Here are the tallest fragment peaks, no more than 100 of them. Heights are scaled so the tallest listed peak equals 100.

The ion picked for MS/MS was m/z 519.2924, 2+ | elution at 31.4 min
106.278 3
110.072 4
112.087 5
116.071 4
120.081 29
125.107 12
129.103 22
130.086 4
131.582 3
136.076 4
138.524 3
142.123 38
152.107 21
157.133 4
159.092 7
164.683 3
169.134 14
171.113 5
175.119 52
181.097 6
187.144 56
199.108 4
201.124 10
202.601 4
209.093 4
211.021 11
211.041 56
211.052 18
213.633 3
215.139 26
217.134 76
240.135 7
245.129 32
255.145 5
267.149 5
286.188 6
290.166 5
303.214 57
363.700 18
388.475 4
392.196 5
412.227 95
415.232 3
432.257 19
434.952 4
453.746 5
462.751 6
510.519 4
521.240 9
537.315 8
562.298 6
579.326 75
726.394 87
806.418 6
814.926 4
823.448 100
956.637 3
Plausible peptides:
  LTPFFEKR, probability 99%
Mods: none
Molecular formula: C50H76N12O12
Error: -0.3 ppm
Backbone bonds with an ion: 7 of 7
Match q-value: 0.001
Measured neutral mass: 1036.570 Da
Assigned peaks:
823.448 y6
412.227 y6++
726.394 y5
217.134 internal PF-CO
579.326 y4
303.214 y2
187.144 a2
175.119 y1
245.129 internal PF
120.081 imm. F
215.139 b2
432.257 y3
363.700 y5++
521.240 internal PFFE
462.751 y7++
181.097 internal TP-H2O
286.188 y2-NH3
562.298 y4-NH3
806.418 y6-NH3
290.166 y4++
392.196 internal PFF
453.746 y7-H2O++
112.087 imm. R-NH3
171.113 internal TP-CO
199.108 internal TP
415.232 y3-NH3

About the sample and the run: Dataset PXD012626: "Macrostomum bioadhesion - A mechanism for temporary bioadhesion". This sample is of Macrostomum lignano origin. Sample details: strain: DV1. Enzymatic digestion was performed using trypsin. Instrument: Q Exactive, HCD.